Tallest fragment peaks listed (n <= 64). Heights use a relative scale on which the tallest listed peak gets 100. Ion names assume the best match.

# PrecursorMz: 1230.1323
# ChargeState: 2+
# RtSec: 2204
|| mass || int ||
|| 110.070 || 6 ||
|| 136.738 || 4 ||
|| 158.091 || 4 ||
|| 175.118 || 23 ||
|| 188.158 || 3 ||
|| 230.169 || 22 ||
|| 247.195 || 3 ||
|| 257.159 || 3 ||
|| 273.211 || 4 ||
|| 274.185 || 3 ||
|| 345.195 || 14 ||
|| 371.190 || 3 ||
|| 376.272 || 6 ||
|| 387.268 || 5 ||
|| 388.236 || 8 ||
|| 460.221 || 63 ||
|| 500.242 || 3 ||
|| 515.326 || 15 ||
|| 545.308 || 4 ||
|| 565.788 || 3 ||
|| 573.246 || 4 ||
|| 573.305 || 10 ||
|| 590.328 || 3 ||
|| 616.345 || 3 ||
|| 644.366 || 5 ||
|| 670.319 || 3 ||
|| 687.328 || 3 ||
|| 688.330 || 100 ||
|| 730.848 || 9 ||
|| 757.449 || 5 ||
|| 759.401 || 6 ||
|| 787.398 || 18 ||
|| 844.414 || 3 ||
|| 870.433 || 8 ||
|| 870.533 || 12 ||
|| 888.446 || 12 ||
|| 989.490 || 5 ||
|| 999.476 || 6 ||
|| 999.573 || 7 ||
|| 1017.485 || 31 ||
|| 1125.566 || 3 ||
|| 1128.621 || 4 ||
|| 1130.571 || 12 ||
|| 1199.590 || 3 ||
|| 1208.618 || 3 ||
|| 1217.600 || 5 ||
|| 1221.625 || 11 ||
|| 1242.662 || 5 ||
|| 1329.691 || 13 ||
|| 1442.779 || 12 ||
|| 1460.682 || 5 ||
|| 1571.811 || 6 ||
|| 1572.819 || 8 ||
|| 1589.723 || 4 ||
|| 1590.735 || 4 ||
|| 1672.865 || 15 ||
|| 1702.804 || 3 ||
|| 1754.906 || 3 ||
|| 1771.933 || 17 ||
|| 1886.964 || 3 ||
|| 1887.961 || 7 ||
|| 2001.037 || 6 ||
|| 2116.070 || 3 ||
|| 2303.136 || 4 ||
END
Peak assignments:
* 158.091 = y1-NH3
* 175.118 = y1
* 230.169 = tag ion
* 257.159 = y2-NH3
* 274.185 = y2
* 345.195 = b1
* 371.190 = internal-LEQ
* 387.268 = y3
* 460.221 = b2
* 515.326 = y4
* 545.308 = a3
* 573.305 = b3
* 644.366 = y5
* 670.319 = b4-H2O
* 688.330 = b4
* 757.449 = y6
* 759.401 = a5
* 787.398 = b5
* 870.433 = b6-H2O
* 870.533 = y7
* 888.446 = b6
* 989.490 = a7
* 999.476 = b7-H2O
* 999.573 = y8
* 1017.485 = b7
* 1128.621 = y9
* 1130.571 = b8
* 1199.590 = b9-H2O
* 1217.600 = b9
* 1221.625 = parent-NH3 2+
* 1242.662 = y10
* 1329.691 = y11
* 1442.779 = y12
* 1460.682 = b11
* 1571.811 = y13
* 1572.819 = y13 13C
* 1589.723 = b12
* 1590.735 = b12 13C
* 1672.865 = y14
* 1702.804 = b13
* 1754.906 = y15-NH3
* 1771.933 = y15
* 1886.964 = y16
* 1887.961 = y16 13C
First choice: [TMT6plex]-DDLDVTELSNEELLEQLVR [99%]
Intensity explained: 86%; Bond coverage: 18 of 18; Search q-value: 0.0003; Neutral mass: 2458.250 Da; Residues the ladder does not order: none

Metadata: Protein cleavage by trypsin. Spectra were acquired by HCD fragmentation.